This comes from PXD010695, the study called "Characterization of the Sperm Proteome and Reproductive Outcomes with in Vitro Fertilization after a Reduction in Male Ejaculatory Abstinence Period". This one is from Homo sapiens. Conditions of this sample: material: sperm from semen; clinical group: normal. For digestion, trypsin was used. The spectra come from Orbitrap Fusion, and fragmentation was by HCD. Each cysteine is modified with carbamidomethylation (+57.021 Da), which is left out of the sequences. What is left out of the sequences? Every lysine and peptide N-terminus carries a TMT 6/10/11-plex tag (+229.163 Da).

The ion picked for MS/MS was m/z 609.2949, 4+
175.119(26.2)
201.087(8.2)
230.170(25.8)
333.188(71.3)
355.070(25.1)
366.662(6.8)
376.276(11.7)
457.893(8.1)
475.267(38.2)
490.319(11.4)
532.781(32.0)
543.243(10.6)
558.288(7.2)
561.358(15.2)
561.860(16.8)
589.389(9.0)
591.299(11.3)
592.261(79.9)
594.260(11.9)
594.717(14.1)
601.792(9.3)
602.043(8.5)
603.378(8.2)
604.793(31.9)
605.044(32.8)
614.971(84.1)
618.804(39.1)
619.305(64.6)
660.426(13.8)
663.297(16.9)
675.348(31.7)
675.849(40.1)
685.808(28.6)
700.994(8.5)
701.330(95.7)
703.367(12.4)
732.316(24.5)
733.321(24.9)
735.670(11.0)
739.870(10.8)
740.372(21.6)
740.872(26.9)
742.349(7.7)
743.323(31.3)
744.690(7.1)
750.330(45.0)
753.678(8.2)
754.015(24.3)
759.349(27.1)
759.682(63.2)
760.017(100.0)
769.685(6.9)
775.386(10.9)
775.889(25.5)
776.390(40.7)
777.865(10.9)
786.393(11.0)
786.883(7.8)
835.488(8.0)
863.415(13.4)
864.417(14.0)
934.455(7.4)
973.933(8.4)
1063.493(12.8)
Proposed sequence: SCDASLAELGDDKSGDASR, carrying a sodium ion in place of a proton (+21.982 Da) at an undetermined site
Conf.: good
From protein: A-kinase anchor protein 3 (AKAP3, O75969) | Protein's organism: Homo sapiens | Precursor neutral mass: 2433.150 Da
Marked peaks: y(16)+++ = 614.97, b(3)+ = 592.26, y(3)+ = 333.19, b(5)+ = 750.33, y(11)++ M+1 = 675.85, y(10)++ = 618.80, y(7)++ = 475.27, precursor-NH3++++ = 605.04, y(8)++ = 532.78, precursor-H2O++++ = 604.79, y(11)++ = 675.35, y(1)+ = 175.12, intact tag = 230.17, b(5)-H2O+ = 732.32, b(4)+ = 663.30, b(6)+ M+1 = 864.42, b(6)+ = 863.42, y(15)+++ = 591.30, y(13)-NH3++ = 777.87, y(12)-NH3++ = 742.35, b(7)+ = 934.46